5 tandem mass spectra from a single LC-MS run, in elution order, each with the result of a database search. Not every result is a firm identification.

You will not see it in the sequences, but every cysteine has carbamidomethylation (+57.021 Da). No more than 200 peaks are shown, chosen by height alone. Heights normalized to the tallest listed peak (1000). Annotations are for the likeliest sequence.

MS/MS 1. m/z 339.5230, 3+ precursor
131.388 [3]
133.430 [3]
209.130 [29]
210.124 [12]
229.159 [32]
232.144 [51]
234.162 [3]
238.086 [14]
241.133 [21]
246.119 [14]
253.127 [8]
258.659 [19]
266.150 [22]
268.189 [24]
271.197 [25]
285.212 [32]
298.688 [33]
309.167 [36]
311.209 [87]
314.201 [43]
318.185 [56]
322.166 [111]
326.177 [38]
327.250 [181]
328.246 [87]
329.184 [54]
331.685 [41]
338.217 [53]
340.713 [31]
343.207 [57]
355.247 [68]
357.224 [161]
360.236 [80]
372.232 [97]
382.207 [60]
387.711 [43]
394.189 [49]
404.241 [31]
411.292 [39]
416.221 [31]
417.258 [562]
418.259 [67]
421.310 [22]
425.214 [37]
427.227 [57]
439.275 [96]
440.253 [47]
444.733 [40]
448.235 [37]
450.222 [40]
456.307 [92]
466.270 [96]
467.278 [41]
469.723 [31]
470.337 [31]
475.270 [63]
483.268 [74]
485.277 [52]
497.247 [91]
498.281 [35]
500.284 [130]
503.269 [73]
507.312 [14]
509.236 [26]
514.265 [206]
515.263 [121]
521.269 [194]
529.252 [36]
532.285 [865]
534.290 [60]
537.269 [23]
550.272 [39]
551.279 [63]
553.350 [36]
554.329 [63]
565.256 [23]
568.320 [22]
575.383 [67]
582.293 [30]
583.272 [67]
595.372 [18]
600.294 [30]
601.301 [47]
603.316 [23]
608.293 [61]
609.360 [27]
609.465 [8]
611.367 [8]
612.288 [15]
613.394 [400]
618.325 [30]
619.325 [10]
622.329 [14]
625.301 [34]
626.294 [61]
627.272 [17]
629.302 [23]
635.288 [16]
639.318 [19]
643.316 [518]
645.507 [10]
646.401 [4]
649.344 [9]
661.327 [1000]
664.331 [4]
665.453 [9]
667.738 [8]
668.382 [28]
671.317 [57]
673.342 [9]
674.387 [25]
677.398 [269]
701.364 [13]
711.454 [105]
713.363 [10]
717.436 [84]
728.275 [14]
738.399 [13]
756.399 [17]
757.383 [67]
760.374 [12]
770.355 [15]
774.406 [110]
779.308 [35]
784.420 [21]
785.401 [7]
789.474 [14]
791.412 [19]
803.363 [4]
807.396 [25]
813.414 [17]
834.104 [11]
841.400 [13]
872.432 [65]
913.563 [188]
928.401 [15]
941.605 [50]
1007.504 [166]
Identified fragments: [(232.144, "y2+"), (360.236, "y3+"), (417.258, "y4+"), (209.130, "y4++"), (532.285, "y5+"), (661.327, "y6+"), (774.406, "y7+"), (387.711, "y7++"), (416.221, "y8++"), (444.733, "y9++"), (485.277, "b5+"), (600.294, "b6+"), (343.207, "y3-NH3+"), (514.265, "y5-H2O+"), (643.316, "y6-H2O+"), (322.166, "y6-H2O++"), (756.399, "y7-H2O+"), (757.383, "y7-NH3+"), (813.414, "y8-H2O+"), (582.293, "b6-H2O+"), (583.272, "b6-NH3+"), (639.318, "b7-H2O+"), (418.259, "y4+ 13C")]
Peptide candidates:
1. KGGLEDGKGR (0.99)
Monoisotopic mass: 1015.5411 Da | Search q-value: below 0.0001

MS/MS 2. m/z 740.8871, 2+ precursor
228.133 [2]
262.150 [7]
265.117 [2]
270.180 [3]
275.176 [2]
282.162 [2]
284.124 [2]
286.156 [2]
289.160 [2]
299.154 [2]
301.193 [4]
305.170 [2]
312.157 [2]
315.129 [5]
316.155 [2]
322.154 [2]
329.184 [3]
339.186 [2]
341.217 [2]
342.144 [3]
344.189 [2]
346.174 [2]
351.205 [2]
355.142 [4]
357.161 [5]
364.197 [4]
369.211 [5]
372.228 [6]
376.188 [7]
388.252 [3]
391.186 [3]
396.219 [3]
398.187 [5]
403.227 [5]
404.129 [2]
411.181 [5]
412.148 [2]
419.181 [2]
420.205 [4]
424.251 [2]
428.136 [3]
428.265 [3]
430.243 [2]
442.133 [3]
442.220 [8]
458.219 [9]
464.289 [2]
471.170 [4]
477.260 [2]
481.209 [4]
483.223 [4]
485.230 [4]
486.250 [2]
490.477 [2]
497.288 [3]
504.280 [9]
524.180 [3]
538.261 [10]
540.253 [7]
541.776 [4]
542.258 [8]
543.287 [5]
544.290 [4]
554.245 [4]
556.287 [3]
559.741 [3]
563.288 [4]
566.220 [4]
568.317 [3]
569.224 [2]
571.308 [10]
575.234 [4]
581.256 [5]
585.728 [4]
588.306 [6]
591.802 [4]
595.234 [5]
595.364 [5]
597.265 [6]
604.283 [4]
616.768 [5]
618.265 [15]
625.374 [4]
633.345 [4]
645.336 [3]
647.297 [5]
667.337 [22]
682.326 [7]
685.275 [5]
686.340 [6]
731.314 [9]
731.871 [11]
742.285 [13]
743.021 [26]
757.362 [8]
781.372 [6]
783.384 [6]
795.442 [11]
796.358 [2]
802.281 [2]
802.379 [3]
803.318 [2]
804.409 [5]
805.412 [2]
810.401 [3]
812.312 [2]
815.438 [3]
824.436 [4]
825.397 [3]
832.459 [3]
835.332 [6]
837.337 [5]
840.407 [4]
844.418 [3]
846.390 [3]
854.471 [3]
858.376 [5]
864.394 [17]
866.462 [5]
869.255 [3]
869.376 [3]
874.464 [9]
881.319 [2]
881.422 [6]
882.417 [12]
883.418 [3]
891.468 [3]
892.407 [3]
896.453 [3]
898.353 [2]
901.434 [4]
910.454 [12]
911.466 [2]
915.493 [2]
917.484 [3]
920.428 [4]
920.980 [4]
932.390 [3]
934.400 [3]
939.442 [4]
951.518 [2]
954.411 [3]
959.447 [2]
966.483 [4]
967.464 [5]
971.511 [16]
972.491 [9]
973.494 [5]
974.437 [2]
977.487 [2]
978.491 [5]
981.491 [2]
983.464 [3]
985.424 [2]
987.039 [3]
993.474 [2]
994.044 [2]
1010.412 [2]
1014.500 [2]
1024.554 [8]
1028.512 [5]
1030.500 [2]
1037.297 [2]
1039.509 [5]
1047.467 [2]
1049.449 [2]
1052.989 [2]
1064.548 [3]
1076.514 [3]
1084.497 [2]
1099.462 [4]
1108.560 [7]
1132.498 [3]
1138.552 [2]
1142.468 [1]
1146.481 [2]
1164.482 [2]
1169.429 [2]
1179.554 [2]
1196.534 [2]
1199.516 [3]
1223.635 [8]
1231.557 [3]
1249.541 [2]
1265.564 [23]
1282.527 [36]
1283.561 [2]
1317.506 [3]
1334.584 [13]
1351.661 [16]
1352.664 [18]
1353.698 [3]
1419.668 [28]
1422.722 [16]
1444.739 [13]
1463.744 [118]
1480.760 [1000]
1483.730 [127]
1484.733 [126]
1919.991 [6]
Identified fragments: [(262.150, "y2+"), (391.186, "y3+"), (504.280, "y4+"), (667.337, "y5+"), (795.442, "y6+"), (910.454, "y7+"), (1223.635, "y10+"), (1352.664, "y11+"), (329.184, "b3+"), (458.219, "b4+"), (571.308, "b5+"), (686.340, "b6+"), (977.487, "b8+"), (312.157, "b3-NH3+"), (301.193, "a3+"), (731.871, "prec-H2O++"), (1480.760, "prec+")]
Peptide candidates:
1. KEAELDKYLESR (0.90)
Monoisotopic mass: 1479.7569 Da | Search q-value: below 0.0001

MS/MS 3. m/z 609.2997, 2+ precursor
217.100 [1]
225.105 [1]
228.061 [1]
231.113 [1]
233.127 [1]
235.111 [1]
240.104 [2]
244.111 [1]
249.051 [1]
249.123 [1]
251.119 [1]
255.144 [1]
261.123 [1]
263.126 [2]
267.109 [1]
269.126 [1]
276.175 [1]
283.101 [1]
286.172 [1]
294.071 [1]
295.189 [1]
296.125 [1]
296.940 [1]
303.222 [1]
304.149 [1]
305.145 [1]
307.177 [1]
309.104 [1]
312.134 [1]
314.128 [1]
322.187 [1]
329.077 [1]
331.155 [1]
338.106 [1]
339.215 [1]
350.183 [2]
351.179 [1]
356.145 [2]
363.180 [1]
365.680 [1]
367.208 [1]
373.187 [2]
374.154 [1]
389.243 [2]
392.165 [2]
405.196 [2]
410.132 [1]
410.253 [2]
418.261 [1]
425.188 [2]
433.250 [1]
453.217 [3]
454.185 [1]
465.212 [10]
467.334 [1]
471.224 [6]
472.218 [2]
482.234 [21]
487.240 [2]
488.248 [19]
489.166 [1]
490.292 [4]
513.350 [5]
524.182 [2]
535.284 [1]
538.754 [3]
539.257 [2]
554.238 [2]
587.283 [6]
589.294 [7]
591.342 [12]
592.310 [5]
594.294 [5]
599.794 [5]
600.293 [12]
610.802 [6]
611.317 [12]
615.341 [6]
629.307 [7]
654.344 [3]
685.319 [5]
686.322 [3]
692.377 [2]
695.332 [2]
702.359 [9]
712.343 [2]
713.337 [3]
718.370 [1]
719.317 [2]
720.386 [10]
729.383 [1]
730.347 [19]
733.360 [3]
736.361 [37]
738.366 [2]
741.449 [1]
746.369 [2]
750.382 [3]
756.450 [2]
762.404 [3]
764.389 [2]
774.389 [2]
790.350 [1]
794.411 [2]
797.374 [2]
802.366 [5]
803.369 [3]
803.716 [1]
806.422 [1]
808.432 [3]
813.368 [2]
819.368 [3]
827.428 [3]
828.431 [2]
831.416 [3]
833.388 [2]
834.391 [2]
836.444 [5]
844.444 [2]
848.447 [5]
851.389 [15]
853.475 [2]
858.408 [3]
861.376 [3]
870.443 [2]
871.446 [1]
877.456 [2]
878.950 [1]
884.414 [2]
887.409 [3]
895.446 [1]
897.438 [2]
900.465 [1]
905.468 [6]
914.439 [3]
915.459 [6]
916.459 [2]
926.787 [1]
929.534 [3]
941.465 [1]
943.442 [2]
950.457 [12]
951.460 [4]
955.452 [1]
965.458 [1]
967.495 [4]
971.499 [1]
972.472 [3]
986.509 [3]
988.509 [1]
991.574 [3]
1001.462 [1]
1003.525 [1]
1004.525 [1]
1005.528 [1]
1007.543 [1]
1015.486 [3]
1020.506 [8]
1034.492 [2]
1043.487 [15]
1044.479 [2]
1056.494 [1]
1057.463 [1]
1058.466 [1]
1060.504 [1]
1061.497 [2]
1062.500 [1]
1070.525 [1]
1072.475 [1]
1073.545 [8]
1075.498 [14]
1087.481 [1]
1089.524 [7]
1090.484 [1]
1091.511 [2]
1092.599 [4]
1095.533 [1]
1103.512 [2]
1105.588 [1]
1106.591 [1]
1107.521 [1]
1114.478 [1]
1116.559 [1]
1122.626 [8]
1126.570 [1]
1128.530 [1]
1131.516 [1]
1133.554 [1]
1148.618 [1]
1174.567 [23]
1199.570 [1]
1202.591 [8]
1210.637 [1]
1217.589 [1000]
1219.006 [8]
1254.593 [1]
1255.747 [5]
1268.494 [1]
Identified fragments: [(488.248, "y4+"), (589.294, "y5+"), (736.361, "y6+"), (851.389, "y7+"), (950.457, "y8+"), (367.208, "b3+"), (482.234, "b4+"), (629.307, "b5+"), (730.347, "b6+"), (365.680, "b6++"), (914.439, "b8+"), (1043.487, "b9+"), (373.187, "y3-H2O+"), (471.224, "y4-NH3+"), (833.388, "y7-H2O+"), (1089.524, "y9-NH3+"), (350.183, "b3-NH3+"), (465.212, "b4-NH3+"), (712.343, "b6-H2O+"), (713.337, "b6-NH3+"), (405.196, "b7-H2O++"), (339.215, "a3+"), (702.359, "a6+"), (1015.486, "a9+"), (600.293, "prec-H2O++"), (1217.589, "prec+"), (834.391, "y7-H2O+ 13C"), (951.460, "y8+ 13C")]
Peptide candidates:
1. (-17.03)-QRVDFTPSER (0.90)
Monoisotopic mass: 1216.5836 Da | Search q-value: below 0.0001

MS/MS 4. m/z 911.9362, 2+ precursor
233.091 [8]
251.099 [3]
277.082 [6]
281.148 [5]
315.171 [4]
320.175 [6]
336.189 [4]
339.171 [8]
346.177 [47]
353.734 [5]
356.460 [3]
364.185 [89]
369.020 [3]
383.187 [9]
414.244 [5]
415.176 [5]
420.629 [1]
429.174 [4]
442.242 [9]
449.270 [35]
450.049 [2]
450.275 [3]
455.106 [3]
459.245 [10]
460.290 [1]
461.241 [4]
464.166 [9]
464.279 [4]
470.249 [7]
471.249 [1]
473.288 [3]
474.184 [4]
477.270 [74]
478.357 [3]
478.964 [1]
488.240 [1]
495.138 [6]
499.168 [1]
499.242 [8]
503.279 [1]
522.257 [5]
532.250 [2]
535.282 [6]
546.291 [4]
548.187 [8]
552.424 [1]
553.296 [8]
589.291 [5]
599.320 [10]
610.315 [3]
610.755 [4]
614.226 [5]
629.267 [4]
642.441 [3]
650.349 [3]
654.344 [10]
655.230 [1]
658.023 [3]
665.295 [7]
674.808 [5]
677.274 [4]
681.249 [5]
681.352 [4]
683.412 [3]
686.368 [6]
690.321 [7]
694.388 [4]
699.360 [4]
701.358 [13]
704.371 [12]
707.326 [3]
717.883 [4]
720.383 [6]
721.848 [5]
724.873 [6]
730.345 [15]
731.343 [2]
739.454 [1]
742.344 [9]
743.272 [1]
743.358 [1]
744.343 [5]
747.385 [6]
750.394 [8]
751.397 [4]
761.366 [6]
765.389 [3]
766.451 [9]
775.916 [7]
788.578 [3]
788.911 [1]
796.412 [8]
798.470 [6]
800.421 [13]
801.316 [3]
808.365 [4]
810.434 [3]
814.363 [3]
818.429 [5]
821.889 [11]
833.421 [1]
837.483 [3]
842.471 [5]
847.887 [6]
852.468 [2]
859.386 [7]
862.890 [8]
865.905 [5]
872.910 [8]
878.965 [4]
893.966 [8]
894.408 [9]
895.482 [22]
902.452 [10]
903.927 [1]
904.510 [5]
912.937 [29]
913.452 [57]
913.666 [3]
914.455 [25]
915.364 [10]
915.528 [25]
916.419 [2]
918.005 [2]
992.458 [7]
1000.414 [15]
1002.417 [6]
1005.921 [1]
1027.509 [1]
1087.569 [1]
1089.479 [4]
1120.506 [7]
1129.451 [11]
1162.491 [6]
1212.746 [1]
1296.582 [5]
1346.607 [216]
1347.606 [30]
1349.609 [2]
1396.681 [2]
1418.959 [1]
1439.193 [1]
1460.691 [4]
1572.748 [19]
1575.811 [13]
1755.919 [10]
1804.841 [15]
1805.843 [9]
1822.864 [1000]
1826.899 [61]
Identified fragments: [(1120.506, "y9+"), (1346.607, "y11+"), (730.345, "y12++"), (1572.748, "y13+"), (251.099, "b2+"), (364.185, "b3+"), (477.270, "b4+"), (665.295, "y11-NH3++"), (821.889, "y14-NH3++"), (233.091, "b2-H2O+"), (346.177, "b3-H2O+"), (336.189, "a3+"), (1822.864, "prec+"), (614.226, "internal-PEEEE"), (743.272, "internal-PEEEEE"), (1347.606, "y11+ 13C")]
Peptide candidates:
1. YSLIPEEEEEKEEAK (0.60)
2. something unlisted (0.40)

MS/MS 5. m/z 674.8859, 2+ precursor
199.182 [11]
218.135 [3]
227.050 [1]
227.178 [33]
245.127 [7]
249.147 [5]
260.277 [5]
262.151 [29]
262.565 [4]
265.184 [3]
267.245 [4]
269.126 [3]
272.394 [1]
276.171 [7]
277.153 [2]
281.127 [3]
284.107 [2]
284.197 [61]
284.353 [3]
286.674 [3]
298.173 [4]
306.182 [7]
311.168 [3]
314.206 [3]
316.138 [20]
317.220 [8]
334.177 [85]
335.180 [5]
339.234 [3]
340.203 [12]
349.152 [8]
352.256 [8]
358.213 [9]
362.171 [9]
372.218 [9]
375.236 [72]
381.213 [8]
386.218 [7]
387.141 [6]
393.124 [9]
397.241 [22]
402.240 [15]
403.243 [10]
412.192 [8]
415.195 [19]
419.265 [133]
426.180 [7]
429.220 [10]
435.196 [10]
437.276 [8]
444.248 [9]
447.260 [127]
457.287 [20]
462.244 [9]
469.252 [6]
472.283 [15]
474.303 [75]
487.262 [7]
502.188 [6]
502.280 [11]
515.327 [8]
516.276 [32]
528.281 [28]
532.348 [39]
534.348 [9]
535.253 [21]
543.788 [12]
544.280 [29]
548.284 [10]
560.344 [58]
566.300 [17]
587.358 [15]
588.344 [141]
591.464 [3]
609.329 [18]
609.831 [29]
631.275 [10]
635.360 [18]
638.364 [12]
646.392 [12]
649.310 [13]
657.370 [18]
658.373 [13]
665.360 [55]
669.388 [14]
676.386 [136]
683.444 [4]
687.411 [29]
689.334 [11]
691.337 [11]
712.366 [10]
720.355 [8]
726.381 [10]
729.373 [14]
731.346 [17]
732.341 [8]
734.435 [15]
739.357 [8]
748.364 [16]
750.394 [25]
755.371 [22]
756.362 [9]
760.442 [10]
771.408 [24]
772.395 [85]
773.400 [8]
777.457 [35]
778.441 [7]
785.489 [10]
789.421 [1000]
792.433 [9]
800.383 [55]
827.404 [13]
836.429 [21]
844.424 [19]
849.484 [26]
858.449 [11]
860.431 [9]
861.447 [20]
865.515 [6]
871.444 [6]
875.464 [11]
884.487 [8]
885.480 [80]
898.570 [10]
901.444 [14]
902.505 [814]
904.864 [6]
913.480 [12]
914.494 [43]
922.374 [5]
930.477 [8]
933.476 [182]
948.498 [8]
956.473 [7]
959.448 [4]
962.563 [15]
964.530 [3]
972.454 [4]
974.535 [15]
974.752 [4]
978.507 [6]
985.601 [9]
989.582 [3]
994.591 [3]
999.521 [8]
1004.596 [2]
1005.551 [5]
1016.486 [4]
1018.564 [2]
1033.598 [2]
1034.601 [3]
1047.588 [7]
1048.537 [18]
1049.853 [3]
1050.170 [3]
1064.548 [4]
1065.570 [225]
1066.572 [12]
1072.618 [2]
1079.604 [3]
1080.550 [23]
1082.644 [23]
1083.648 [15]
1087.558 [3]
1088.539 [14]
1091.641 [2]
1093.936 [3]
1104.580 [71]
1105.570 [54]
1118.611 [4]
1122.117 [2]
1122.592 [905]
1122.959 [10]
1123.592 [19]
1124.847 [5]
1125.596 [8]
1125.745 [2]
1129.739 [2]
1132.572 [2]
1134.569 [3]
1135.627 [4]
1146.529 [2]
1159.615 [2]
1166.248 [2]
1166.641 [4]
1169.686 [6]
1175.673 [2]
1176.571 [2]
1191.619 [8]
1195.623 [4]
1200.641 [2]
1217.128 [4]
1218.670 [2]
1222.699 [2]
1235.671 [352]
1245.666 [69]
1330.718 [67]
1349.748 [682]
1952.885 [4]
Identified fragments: [(262.151, "y2+"), (375.236, "y3+"), (474.303, "y4+"), (588.344, "y5+"), (789.421, "y7+"), (902.505, "y8+"), (1065.570, "y9+"), (1122.592, "y10+"), (1235.671, "y11+"), (227.178, "b2+"), (284.197, "b3+"), (447.260, "b4+"), (560.344, "b5+"), (875.464, "b8+"), (974.535, "b9+"), (245.127, "y2-NH3+"), (771.408, "y7-H2O+"), (772.395, "y7-NH3+"), (884.487, "y8-H2O+"), (885.480, "y8-NH3+"), (1048.537, "y9-NH3+"), (1104.580, "y10-H2O+"), (1105.570, "y10-NH3+"), (609.831, "y11-NH3++"), (199.182, "a2+"), (419.265, "a4+"), (532.348, "a5+"), (277.153, "internal-YL"), (334.177, "internal-LGY"), (415.195, "internal-NSNV"), (335.180, "internal-LGY 13C"), (773.400, "y7-NH3+ 13C"), (1066.572, "y9+ 13C"), (1123.592, "y10+ 13C")]
Peptide candidates:
1. ILGYLNSNVLSR (0.99)
Monoisotopic mass: 1347.7510 Da | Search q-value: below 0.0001

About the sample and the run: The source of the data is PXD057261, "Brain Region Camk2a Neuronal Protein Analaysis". Sample organism: Mus musculus. The proteins underwent trypsin digestion. MS instrument: timsTOF Pro.